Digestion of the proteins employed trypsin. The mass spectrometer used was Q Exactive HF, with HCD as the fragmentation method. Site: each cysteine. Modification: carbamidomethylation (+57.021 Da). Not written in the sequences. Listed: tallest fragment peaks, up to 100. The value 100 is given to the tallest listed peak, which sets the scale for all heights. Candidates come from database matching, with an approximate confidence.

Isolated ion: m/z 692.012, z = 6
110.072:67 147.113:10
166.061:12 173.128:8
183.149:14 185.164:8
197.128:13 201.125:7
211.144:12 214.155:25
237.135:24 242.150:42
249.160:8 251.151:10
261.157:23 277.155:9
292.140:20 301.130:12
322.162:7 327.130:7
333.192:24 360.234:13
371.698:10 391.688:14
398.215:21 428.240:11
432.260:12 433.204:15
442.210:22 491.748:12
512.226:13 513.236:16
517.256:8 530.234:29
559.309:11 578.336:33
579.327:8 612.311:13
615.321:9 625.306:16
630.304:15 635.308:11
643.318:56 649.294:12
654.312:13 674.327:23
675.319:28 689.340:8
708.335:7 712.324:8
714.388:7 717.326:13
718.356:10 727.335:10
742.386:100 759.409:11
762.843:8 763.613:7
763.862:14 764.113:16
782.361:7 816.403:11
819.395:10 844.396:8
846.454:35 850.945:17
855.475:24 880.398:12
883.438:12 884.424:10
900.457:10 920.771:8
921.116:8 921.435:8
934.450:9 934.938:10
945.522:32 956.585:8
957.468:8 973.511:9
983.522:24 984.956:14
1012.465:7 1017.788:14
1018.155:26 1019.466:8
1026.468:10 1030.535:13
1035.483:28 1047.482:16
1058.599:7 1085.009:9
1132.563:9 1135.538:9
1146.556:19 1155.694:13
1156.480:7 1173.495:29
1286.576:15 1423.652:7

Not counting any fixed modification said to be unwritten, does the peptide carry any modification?
Yes. The peptide carries the following: deamidation on N33.

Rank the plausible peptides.
HYQTLVIQLPGHPQHQTVTTTEITHLGTCQDVN(+0.98)HNK (prob. 0.98)

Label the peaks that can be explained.
* 147.113 = y1
* 261.157 = y2
* 398.215 = y3
* 513.236 = y4
* 612.311 = y5
* 727.335 = y6
* 1173.495 = y10
* 1286.576 = y11
* 1423.652 = y12
* 712.324 = y12++
* 762.843 = y13++
* 819.395 = y14++
* 984.956 = y17++
* 1035.483 = y18++
* 1085.009 = y19++
* 1135.538 = y20++
* 920.771 = y24+++
* 301.130 = b2
* 530.234 = b4
* 643.318 = b5
* 322.162 = b5++
* 742.386 = b6
* 371.698 = b6++
* 855.475 = b7
* 428.240 = b7++
* 983.522 = b8
* 1156.480 = y10-NH3
* 1026.468 = y18-H2O++
* 512.226 = b4-H2O
* 625.306 = b5-H2O
* 1030.535 = b18-H2O++
* 615.321 = a5
* 714.388 = a6
* 173.128 = TV-CO internal
* 183.149 = LP-CO internal
* 201.125 = TV internal
* 211.144 = LP internal
* 214.155 = IQ-CO internal
* 242.150 = IQ internal
* 251.151 = HL internal
* 292.140 = PGH internal
* 654.312 = PGHPQH internal
* 110.072 = imm(H)